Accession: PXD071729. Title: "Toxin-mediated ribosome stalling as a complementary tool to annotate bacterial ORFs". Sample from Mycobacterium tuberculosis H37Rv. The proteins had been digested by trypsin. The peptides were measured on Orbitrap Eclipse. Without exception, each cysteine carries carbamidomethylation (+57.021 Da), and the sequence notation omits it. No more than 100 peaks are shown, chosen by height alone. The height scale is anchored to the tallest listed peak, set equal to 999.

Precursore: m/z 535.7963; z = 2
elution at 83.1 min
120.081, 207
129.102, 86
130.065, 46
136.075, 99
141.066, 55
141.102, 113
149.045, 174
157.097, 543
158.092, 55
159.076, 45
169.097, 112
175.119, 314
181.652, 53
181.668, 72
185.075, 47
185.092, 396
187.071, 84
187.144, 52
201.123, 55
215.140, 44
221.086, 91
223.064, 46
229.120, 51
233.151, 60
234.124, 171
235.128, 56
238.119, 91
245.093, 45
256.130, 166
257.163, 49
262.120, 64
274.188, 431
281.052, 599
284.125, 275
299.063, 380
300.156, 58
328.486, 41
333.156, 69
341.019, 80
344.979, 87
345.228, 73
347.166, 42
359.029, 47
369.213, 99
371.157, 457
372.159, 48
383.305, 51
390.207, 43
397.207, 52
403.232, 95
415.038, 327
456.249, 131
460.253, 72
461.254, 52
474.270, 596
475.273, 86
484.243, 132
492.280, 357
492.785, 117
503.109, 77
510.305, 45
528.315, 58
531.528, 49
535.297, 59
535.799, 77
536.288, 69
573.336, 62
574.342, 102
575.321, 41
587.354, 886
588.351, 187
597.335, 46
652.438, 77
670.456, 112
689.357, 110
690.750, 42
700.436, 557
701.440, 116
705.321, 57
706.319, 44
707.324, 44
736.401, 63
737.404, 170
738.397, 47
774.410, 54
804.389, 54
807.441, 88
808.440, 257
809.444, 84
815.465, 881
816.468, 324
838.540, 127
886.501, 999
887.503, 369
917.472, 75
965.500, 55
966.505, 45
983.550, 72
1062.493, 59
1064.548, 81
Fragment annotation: 175.119 y1 | 274.188 y2 | 403.232 y3 | 474.270 y4 | 587.354 y5 | 700.436 y6 | 815.465 y7 | 886.501 y8 | 983.550 y9 | 492.280 y9^2+ | 185.092 b2 | 256.130 b3 | 371.157 b4 | 484.243 b5 | 158.092 y1-NH3 | 257.163 y2-NH3 | 238.119 b3-H2O | 157.097 a2 | 456.249 a5 | 535.799 parent^2+ | 141.102 internal PA-CO | 159.076 internal AD-CO | 169.097 internal PA | 187.071 internal AD | 201.123 internal DI-CO | 229.120 internal DI | 284.125 internal PAD | 300.156 internal ADI | 397.207 internal PADI | 372.159 b4 M+1 | 475.273 y4 M+1 | 492.785 y9^2+ M+1 | 701.440 y6 M+1 | 816.468 y7 M+1 | 887.503 y8 M+1
Candidate: SPADILAEVR
Conf.: high
Also possible: none in contention
Chemical formula: C46H79N13O16 | Precursor error: +1.2 ppm | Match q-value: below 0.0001 | Protein: tRNA-2-methylthio-N(6)-dimethylallyladenosine synthase (miaB, P9WK05) | Organism: Mycobacterium tuberculosis | Precursor neutral mass: 1069.578 Da
Probable second peptide in the scan: NFAYLIGDR, charge 2, m/z 534.78; its peaks: 262.120 b2 | 333.156 b3 | 347.166 y3 | 460.253 y4 | 573.336 y5 | 736.401 y6 | 807.441 y7